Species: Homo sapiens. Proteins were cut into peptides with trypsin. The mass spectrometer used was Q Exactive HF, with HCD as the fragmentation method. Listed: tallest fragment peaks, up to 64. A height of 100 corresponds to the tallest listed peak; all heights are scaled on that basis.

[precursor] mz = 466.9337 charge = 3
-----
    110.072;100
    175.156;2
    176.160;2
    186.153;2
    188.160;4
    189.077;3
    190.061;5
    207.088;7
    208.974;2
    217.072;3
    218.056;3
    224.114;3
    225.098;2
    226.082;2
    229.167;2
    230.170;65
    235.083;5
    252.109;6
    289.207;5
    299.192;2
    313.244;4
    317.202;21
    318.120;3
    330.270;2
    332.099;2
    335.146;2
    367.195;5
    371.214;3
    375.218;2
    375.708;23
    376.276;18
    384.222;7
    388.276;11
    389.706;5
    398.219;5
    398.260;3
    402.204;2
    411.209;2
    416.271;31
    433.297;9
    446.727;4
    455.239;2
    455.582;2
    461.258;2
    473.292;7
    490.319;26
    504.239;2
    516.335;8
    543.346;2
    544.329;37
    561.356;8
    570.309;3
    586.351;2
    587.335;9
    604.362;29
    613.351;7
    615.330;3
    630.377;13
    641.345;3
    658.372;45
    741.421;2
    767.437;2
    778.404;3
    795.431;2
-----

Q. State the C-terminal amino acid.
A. That is lysine (K).

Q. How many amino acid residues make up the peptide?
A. The peptide has 8 residues.

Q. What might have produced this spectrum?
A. [+229.1629]-SVQNHNNK[+229.1629]
Estimated confidence: high

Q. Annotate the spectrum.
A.
376.276: y1
490.319: y2
604.362: y3
741.421: y4
371.214: y4++
317.202: b1
416.271: b2
544.329: b3
658.372: b4
795.431: b5
398.219: b5++
455.239: b6++
473.292: y2-NH3
586.351: y3-H2O
587.335: y3-NH3
398.260: b2-H2O
641.345: b4-NH3
778.404: b5-NH3
389.706: b5-NH3++
446.727: b6-NH3++
289.207: a1
388.276: a2
516.335: a3
630.377: a4
767.437: a5
461.258: precursor-NH3+++
224.114: internal-NH-CO
252.109: internal-NH
110.072: imm. H
230.170: cleaved tag

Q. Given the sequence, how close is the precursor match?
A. The computed m/z is 466.9333; the error is therefore +0.8 ppm.

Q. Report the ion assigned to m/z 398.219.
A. The ion at m/z 398.219 is b5++, corresponding to the first 5 residues (SVQNH), charge 2+.

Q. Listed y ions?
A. y1, y2, y3 and y4.

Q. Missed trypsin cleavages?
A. Missed cleavages: none.